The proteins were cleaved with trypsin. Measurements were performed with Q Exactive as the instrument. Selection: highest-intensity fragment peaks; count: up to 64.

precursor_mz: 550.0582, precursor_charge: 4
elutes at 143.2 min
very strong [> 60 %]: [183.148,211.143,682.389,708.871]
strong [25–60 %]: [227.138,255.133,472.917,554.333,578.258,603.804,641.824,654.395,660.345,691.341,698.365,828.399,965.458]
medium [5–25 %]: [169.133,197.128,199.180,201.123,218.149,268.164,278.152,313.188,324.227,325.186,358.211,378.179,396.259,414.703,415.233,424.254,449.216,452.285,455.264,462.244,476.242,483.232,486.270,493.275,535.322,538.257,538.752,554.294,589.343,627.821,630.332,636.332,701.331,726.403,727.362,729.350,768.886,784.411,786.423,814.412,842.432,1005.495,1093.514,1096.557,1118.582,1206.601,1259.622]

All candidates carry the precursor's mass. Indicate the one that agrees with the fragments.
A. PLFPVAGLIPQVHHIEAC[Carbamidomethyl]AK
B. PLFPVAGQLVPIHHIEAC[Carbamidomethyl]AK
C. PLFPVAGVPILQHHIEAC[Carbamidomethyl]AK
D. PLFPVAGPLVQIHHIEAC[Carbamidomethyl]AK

The peptide is PLFPVAGVPILQHHIEAC[Carbamidomethyl]AK (C). Matched b and y ions stand at 14 for A, 14 for B, 20 for C and 16 for D.

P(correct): 90%
Annotation: 218.149: y2+ | 378.179: y3+ | 449.216: y4+ | 578.258: y5+ | 691.341: y6+ | 828.399: y7+ | 414.703: y7++ | 965.458: y8+ | 483.232: y8++ | 1093.514: y9+ | 1206.601: y10+ | 603.804: y10++ | 660.345: y11++ | 708.871: y12++ | 472.917: y12+++ | 211.143: b2+ | 358.211: b3+ | 455.264: b4+ | 554.333: b5+ | 682.389: b7+ | 201.123: y2-NH3+ | 538.257: y9-H2O++ | 538.752: y9-NH3++ | 183.148: a2+ | 654.395: a7+ | 169.133: int PV-CO | 197.128: int PV | 268.164: int PVA | 324.227: int PIL | 325.186: int PVAG | 415.233: int FPVA | 424.254: int PVAGV | 452.285: int PILQ | 589.343: int PILQH | 726.403: int PILQHH